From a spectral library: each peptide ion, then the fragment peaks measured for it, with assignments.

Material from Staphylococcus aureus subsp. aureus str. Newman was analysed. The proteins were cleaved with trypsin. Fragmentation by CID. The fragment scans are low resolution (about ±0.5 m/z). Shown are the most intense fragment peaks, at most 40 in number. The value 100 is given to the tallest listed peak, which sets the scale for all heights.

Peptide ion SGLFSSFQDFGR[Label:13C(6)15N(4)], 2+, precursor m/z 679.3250
242.15 / 4 (y(2))
258.08 / 12 (b(3))
377.27 / 6 (a(4))
389.20 / 12 (y(3))
405.17 / 10 (b(4))
424.49 / 4
464.26 / 4 (a(5))
474.25 / 9 (b(5)-H2O)
492.25 / 9 (b(5))
504.29 / 22 (y(4))
541.74 / 7 (y(9)-H2O^2)
543.29 / 5
544.31 / 4
550.66 / 33 (y(9)^2)
561.26 / 7 (b(6)-H2O)
579.38 / 6 (b(6))
598.30 / 7 (y(10)-H2O^2)
607.29 / 10 (y(10)^2)
631.52 / 4
632.36 / 28 (y(5))
651.34 / 6
652.54 / 4
661.35 / 29
662.34 / 5
670.29 / 23 (precursor-H2O^2)
708.45 / 7 (b(7)-H2O)
726.52 / 5 (b(7))
779.41 / 34 (y(6))
836.42 / 5 (b(8)-H2O)
854.35 / 11 (b(8))
865.52 / 4
866.43 / 49 (y(7))
876.50 / 3
917.56 / 9
935.48 / 5 (y(8)-H2O)
952.52 / 8 (b(9)-NH3)
953.48 / 100 (y(8))
969.45 / 8 (b(9))
1100.57 / 35 (y(9))
1116.64 / 6 (b(10))
ID confidence: very high, 99%

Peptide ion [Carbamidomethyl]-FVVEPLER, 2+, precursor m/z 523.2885
177.06 / 8 (a(1))
229.05 / 3
230.15 / 1
231.16 / 3
257.11 / 2
258.16 / 1
259.13 / 2
276.11 / 38 (a(2))
304.10 / 21 (y(2) or b(2))
401.23 / 2
402.02 / 1
403.21 / 7 (b(3))
456.23 / 2
473.30 / 4
474.40 / 1
487.26 / 1
495.27 / 1
500.80 / 4
505.32 / 3
506.38 / 1
508.98 / 1
511.48 / 1
514.07 / 29 (precursor-H2O^2)
532.29 / 2 (b(4))
571.37 / 4
572.41 / 3
573.30 / 1
601.71 / 2
637.98 / 4
643.41 / 20 (y(5))
655.88 / 1
662.79 / 1
687.28 / 1
698.28 / 2
699.23 / 2
742.45 / 100 (y(6))
787.50 / 6
788.47 / 12
789.48 / 2
841.53 / 3 (y(7))
ID confidence: high, 90%

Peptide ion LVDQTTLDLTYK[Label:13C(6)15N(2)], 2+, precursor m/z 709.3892
419.41 / 14 (y(3))
532.40 / 16 (y(4))
559.49 / 19
585.60 / 17
592.67 / 14
593.71 / 12
594.47 / 47 (y(10)-H2O^2)
601.60 / 11
619.47 / 12
647.46 / 24 (y(5))
652.58 / 27
658.21 / 13
677.86 / 12
681.31 / 11
682.96 / 11
691.52 / 71
692.50 / 11
697.61 / 12
700.21 / 92 (precursor-H2O^2)
756.49 / 16
760.58 / 28 (y(6))
768.66 / 37
804.36 / 56
861.58 / 58 (y(7))
868.70 / 35
869.65 / 11
872.54 / 11
873.57 / 13
874.62 / 22
903.84 / 22
904.58 / 24
944.66 / 12 (y(8)-H2O)
962.68 / 52 (y(8))
1004.63 / 26
1005.72 / 18
1006.84 / 17
1090.78 / 19 (y(9))
1187.74 / 10 (y(10)-H2O)
1204.78 / 11
1205.75 / 100 (y(10))
ID confidence: very high, 99%

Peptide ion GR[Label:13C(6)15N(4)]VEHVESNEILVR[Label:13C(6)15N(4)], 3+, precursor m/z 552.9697
281.20 / 29
295.11 / 38 (b(5)^2 or a(3))
330.60 / 13
344.77 / 36 (b(6)^2)
397.27 / 27 (y(3))
409.10 / 58 (b(7)^2)
409.76 / 17
443.77 / 11 (b(8)-H2O^2)
452.60 / 27
500.66 / 15
510.19 / 47 (b(9)^2)
517.57 / 13
525.85 / 13 (y(9)-H2O^2)
526.54 / 10
534.63 / 22
535.50 / 20
540.73 / 19
541.50 / 24
543.56 / 23
574.49 / 47 (b(10)^2)
588.39 / 14
589.35 / 100 (b(5))
590.39 / 11 (b(5) M+1)
618.20 / 9
630.85 / 17 (b(11)^2)
639.56 / 25 (y(5))
684.39 / 12
687.54 / 17 (b(12)^2)
688.42 / 14
719.83 / 18
720.60 / 22
727.66 / 9
736.89 / 10 (b(13)^2)
753.49 / 24 (y(6))
840.53 / 53 (y(7))
841.54 / 17 (y(7) M+1)
951.71 / 14
952.57 / 11
969.56 / 40 (y(8))
970.58 / 16 (y(8) M+1)
ID confidence: very high, 99%